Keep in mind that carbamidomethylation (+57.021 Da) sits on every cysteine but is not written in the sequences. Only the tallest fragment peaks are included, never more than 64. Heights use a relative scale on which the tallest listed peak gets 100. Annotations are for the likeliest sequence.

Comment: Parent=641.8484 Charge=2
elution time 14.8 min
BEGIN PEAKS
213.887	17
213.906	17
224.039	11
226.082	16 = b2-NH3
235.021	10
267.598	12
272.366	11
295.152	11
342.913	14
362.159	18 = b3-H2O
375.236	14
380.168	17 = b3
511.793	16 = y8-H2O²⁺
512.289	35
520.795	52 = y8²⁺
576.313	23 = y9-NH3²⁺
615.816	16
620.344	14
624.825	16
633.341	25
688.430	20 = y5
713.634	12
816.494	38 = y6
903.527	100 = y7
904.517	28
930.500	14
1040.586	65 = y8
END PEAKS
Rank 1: NQHSQSK[+72.0211]LLR (35%) or other (65%)

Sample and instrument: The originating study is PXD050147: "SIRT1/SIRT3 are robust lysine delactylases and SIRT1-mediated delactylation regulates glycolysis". The sample analysed here came from Homo sapiens. Conditions of this sample: strain: HepG2; material: cells; health: hepatoblastoma; genotype: SIRT1 knockout; extract: lysine lactylation peptide enrichment (pan anti-Kla). Proteolysis was carried out with trypsin. The mass spectrometer used was Q Exactive HF, with HCD as the fragmentation method.